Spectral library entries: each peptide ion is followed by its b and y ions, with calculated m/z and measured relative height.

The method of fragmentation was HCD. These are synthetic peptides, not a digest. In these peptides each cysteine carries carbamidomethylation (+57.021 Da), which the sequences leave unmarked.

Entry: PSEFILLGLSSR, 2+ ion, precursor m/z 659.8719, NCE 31
(745.457, 100) y7,(519.289, 82) y5,(632.373, 65) y6,(858.541, 57) y8,(461.203, 51) b4,(1005.609, 46) y9,(1221.684, 44) y11,(314.135, 37) b3,
(1134.652, 37) y10,(574.287, 28) b5,(185.092, 23) b2,(687.371, 21) b6,(349.183, 10) y3,(175.119, 7) y1,(462.267, 6) y4,(800.455, 6) b7,
(262.151, 2) y2,(857.477, 2) b8

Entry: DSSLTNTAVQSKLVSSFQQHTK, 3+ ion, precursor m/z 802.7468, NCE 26
(1002.529, 100) y18 2+,(952.005, 55) y17 2+,(962.469, 34) y8,(1059.071, 28) y19 2+,(844.460, 21) y15 2+,(894.984, 17) y16 2+,(290.098, 14) b3,(1102.587, 14) y20 2+,
(147.113, 10) y1,(504.230, 10) b5,(759.407, 10) y13 2+,(1061.537, 10) y9,(203.066, 7) b2,(385.219, 7) y3,(403.182, 7) b4,(531.272, 7) y9 2+,
(641.337, 7) y5,(1174.621, 7) y10,(248.160, 3) y2

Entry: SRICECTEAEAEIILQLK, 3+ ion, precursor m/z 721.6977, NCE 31
(614.424, 100) y5,(501.340, 91) y4,(727.508, 86) y6,(1036.419, 84) b8,(856.550, 81) y7,(927.587, 77) y8,(1107.456, 47) b9,(260.197, 45) y2,
(388.255, 44) y3,(518.713, 43) b8 2+,(147.113, 39) y1,(554.232, 39) b9 2+,(907.376, 38) b7,(1056.630, 38) y9,(806.328, 35) b6,(1127.667, 35) y10,
(1236.498, 33) b10,(357.224, 32) b3,(517.255, 28) b4,(646.298, 27) b5,(618.753, 24) b10 2+,(718.793, 19) b12 2+,(654.271, 18) b11 2+,(1436.578, 16) b12,
(775.335, 15) b13 2+,(323.652, 6) b5 2+,(244.140, 5) b2,(307.715, 5) y5 2+

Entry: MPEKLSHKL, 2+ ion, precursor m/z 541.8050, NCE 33
(476.285, 100) y8 2+,(951.562, 44) y8,(260.197, 23) y2,(854.509, 22) y7,(725.467, 19) y6,(358.143, 11) b3,(484.288, 11) y4,(597.372, 11) y5,
(823.413, 9) b7,(229.101, 6) b2,(397.256, 6) y3,(427.758, 4) y7 2+,(486.238, 4) b4,(599.322, 4) b5,(686.354, 2) b6,(363.237, 1) y6 2+

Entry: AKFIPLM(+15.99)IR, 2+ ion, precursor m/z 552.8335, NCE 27
(645.375, 100) y5,(905.528, 55) y7,(200.139, 34) b2,(460.292, 24) b4,(758.459, 24) y6,(347.208, 19) b3,(517.315, 8) y8 2+,(323.191, 3) y5 2+,
(548.323, 2) y4,(175.119, 1) y1

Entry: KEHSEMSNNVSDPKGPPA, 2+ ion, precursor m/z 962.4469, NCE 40
(284.160, 100) y3,(187.108, 64) y2,(566.330, 44) y6,(341.182, 31) y4,(395.204, 12) b3,(469.277, 10) y5,(611.278, 8) b5,(742.319, 8) b6,
(1057.437, 6) b9,(1358.564, 6) b12,(258.145, 5) b2,(482.236, 5) b4,(529.222, 5) b9 2+,(943.394, 4) b8,(1156.505, 4) b10,(829.351, 3) b7,
(681.357, 1) y7,(768.389, 1) y8,(1243.537, 1) b11

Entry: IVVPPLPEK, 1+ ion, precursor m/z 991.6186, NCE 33
(680.398, 100) y6,(373.208, 23) y3,(213.160, 7) b2,(779.466, 7) y7,(583.345, 6) y5,(619.418, 4) b6,(409.281, 3) b4,(312.228, 2) b3,
(486.292, 2) y4,(506.334, 2) b5,(147.113, 1) y1

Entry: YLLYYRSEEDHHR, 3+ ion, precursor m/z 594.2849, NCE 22
(752.850, 100) y11 2+,(696.308, 33) y10 2+,(277.155, 26) b2,(809.392, 12) y12 2+,(614.776, 10) y9 2+,(390.239, 5) b3,(449.237, 4) y3,(175.119, 3) y1,
(225.122, 3) y3 2+,(735.338, 1) b11 2+,(803.868, 1) b12 2+

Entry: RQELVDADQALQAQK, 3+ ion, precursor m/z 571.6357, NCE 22
(563.778, 100) b10 2+,(587.351, 100) y5,(658.388, 78) y6,(626.362, 67) b5,(741.389, 67) b6,(474.267, 56) y4,(346.208, 44) y3,(527.294, 44) b4,
(528.259, 44) b9 2+,(147.113, 33) y1,(812.426, 33) b7,(901.474, 33) y8,(406.717, 22) b7 2+,(464.230, 22) b8 2+,(719.868, 22) b13 2+,(786.447, 22) y7,
(927.453, 22) b8,(275.171, 11) y2,(371.198, 11) b6 2+,(620.320, 11) b11 2+,(1126.549, 11) b10

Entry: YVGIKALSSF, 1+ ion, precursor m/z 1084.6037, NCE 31
(320.160, 100) b3,(632.377, 87) b6,(745.461, 64) b7,(652.366, 54) y6,(263.139, 36) b2,(433.245, 33) b4,(832.493, 22) b8,(822.472, 19) y8,
(561.340, 13) b5,(919.525, 13) b9,(765.451, 6) y7

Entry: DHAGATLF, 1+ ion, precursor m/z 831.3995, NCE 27
(452.189, 100) b5,(324.130, 96) b3,(253.093, 95) b2,(666.321, 87) b7,(553.237, 81) b6,(381.152, 54) b4,(579.314, 19) y6,(716.373, 11) y7,
(279.170, 8) y2,(166.086, 4) y1